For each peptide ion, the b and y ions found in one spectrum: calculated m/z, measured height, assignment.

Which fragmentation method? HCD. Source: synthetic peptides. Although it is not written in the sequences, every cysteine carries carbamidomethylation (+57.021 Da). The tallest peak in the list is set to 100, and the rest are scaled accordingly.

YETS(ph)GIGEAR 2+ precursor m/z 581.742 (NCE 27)
175.119	17	y_1
246.156	30	y_2
293.113	100	b_2
375.199	6	y_3
394.161	9	b_3
432.220	92	y_4
435.689	21	y_8++
545.304	14	y_5
602.326	36	y_6
731.265	5	b_6
769.324	22	y_7
870.372	41	y_8
999.414	7	y_9

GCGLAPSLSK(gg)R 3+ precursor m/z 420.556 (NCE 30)
175.119	14	y_1
218.059	22	b_2
252.648	2	y_3++
275.081	14	b_3
309.190	3	y_4++
388.165	5	b_4
401.233	100	y_6++
417.257	11	y_2
436.751	13	y_7++
459.202	14	b_5
504.289	84	y_3
556.255	1	b_6
617.373	44	y_4
643.287	3	b_7
704.405	59	y_5
801.458	54	y_6
872.495	7	y_7

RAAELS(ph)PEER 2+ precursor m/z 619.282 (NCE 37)
175.119	70	y_1
228.146	6	b_2
299.183	6	b_3
304.162	100	y_2
428.225	32	b_4
530.257	94	y_4
541.309	11	b_5
934.403	2	b_8

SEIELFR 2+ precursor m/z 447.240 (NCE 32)
175.119	17	y_1
217.082	44	b_2
322.187	13	y_2
330.166	3	b_3
339.203	3	y_5++
435.271	37	y_3
564.314	82	y_4
677.398	100	y_5

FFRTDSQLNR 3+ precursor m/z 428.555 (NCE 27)
175.119	18	y_1
201.627	3	y_3++
265.656	1	y_4++
289.162	33	y_2
295.144	3	b_2
334.164	9	b_5++
377.680	6	b_6++
402.246	62	y_3
417.209	5	y_7++
441.709	3	b_7++
451.245	3	b_3
495.260	37	y_8++
530.305	13	y_4
568.794	100	y_9++
617.337	9	y_5
667.320	15	b_5
754.352	10	b_6
882.410	10	b_7

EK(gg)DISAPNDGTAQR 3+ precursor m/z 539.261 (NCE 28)
175.119	3	y_1
303.178	3	y_2
372.188	3	b_2
374.215	11	y_3
429.707	100	y_8++
465.225	4	y_9++
475.262	8	y_4
487.215	2	b_3
532.284	27	y_5
600.299	2	b_4
647.311	26	y_6
687.331	5	b_5
758.368	27	b_6
761.354	22	y_7
858.406	15	y_8

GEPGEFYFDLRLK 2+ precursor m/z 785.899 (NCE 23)
187.071	2	b_2
284.124	3	b_3
416.298	1	y_3
470.188	3	b_5
529.382	5	y_4
617.257	2	b_6
644.409	2	y_5
692.867	100	y_11++
780.320	2	b_7
791.477	4	y_6
954.541	4	y_7
1042.415	2	b_9
1101.609	4	y_8
1384.726	2	y_11

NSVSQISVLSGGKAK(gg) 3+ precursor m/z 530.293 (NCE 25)
202.082	14	b_2
261.156	4	y_1
301.151	12	b_3
331.185	13	y_6++
332.193	6	y_2
387.727	12	y_7++
388.183	2	b_4
437.261	1	y_8++
460.288	3	y_3
480.777	2	y_9++
517.309	14	y_4
537.319	2	y_10++
574.331	56	y_5
601.349	3	y_11++
629.325	7	b_6
644.865	11	y_12++
661.363	100	y_6
694.399	8	y_13++
716.357	8	b_7
737.915	6	y_14++
774.447	36	y_7
815.426	12	b_8
873.515	6	y_8
928.510	2	b_9
960.547	8	y_9
1073.631	2	y_10

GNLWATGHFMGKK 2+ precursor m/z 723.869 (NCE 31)
147.113	27	y_1
172.072	62	b_2
285.156	56	b_3
332.229	13	y_3
463.270	11	y_4
471.235	17	b_4
488.755	7	y_9++
542.272	11	b_5
581.795	27	y_10++
610.338	20	y_5
638.337	18	y_11++
700.341	5	b_7
747.397	13	y_6
804.419	35	y_7
905.466	58	y_8
976.503	100	y_9
1115.509	8	b_10
1162.583	52	y_10
1300.625	7	b_12

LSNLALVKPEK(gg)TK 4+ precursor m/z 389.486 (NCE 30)
147.113	8	y_1
201.123	5	b_2
248.160	3	y_2
315.166	39	b_3
358.701	9	y_5++
422.748	31	y_6++
428.250	17	b_4
472.282	8	y_7++
490.298	8	y_3
499.287	3	b_5
528.824	22	y_8++
564.343	13	y_9++
619.341	5	y_4
620.885	3	y_10++
716.394	100	y_5
844.489	17	y_6
943.557	3	y_7